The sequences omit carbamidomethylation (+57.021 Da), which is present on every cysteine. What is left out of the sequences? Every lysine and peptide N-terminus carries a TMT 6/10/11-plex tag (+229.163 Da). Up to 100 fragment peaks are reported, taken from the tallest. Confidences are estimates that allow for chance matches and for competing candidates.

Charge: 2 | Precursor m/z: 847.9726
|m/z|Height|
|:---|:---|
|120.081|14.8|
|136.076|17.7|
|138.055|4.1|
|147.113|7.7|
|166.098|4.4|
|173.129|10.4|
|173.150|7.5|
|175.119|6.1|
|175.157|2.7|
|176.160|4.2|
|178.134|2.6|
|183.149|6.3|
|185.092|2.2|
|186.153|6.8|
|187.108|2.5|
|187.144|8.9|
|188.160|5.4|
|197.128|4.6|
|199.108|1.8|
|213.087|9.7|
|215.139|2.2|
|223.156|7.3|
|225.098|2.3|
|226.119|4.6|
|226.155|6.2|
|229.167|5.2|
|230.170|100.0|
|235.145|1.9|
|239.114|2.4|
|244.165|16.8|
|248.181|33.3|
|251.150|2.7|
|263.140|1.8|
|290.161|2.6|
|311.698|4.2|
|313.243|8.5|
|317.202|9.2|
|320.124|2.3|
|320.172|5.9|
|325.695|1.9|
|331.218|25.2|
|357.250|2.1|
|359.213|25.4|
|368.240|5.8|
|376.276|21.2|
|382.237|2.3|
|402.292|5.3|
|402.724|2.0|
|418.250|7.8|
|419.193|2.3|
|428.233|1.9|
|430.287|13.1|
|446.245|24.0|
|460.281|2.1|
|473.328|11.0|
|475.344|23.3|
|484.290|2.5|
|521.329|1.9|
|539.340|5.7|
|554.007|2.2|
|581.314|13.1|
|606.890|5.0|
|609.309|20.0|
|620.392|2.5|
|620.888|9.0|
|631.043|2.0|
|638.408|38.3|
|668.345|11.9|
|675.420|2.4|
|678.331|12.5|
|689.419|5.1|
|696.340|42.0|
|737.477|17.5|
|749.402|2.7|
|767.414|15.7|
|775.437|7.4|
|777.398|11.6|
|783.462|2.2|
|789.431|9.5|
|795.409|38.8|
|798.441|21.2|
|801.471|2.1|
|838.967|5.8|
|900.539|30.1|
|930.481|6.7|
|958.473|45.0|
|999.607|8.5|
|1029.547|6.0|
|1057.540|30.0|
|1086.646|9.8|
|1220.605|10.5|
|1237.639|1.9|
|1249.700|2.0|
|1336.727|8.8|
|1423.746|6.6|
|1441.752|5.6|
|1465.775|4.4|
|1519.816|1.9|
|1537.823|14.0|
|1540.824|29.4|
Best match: ESYSVYVYKV (confidence 0.99)
Formula: C75[13C]8H125N13[15N]2O22; Mass error: -1.5 ppm; Share of listed intensity explained: 60%; Specificity: one end was not made by the enzyme
Matched peaks:
230.170	tag ion
958.473	b6
696.340	b4
795.409	b5
638.408	y3
900.539	y5
1057.540	b7
359.213	b1
331.218	a1
446.245	b2
475.344	y2
609.309	b3
136.076	imm. Y
737.477	y4
767.414	a5
581.314	a3
678.331	b4-H2O
668.345	a4
777.398	b5-H2O
1220.605	b8
1086.646	y7
789.431	b9^2+
1336.727	y9
999.607	y6
418.250	a2
930.481	a6
1029.547	a7
838.967	parent-H2O^2+
187.108	int. SV
783.462	int. YVYK
1249.700	y8
428.233	b2-H2O
235.145	int. VY-CO
521.329	int. YK
263.140	int. VY

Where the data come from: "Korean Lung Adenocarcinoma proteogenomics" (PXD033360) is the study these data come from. Organism(s): Homo sapiens. Sample conditions: material: lung tissue; clinical group: never-smoker lung adenocarcinoma without EGFR or ALK alteration; extract: tryptic peptides, high-pH reversed-phase fraction, global proteome; fraction: 24. Peptides were generated by digestion with trypsin. Spectra from Q Exactive, fragmentation method HCD.